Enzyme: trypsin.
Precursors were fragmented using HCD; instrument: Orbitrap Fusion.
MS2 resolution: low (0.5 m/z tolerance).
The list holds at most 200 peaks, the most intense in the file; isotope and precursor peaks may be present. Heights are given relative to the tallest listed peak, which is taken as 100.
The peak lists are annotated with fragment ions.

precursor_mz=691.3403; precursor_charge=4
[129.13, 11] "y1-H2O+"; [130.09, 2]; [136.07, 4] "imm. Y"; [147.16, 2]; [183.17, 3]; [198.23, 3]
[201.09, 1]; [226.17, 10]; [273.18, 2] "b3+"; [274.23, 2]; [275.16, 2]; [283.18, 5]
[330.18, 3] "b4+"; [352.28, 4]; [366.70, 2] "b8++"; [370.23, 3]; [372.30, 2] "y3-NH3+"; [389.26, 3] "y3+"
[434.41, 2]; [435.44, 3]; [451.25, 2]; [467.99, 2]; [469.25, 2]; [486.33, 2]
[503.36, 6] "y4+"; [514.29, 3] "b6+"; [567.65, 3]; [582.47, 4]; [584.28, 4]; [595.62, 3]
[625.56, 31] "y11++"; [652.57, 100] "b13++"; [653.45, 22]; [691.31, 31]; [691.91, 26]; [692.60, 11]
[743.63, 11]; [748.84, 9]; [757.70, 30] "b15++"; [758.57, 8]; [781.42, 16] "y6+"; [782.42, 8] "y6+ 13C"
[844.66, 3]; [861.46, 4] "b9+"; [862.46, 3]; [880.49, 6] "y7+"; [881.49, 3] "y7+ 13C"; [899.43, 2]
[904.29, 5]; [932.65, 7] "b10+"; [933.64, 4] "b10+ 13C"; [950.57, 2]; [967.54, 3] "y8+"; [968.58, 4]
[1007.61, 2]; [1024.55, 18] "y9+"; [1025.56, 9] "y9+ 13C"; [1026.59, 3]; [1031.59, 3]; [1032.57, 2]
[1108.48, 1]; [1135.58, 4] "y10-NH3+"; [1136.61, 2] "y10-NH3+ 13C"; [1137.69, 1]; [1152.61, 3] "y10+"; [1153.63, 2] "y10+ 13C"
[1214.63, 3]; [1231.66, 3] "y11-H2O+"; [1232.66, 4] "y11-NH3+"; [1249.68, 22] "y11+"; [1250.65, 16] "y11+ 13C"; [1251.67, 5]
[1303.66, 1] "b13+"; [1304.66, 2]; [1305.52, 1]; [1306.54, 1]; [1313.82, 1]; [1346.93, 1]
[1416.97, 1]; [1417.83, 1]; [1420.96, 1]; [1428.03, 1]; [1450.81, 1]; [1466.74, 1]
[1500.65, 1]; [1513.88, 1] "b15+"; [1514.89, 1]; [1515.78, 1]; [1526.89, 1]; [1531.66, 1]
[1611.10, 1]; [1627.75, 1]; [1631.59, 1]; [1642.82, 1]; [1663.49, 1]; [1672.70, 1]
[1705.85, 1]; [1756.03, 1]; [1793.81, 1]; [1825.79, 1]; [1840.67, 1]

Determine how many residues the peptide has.
It has 26 residues.

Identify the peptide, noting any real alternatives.
SGKGPSFAEAKENPLPQGSVDYNNQK
Confidence in the match: 99%
Other possibilities: nothing close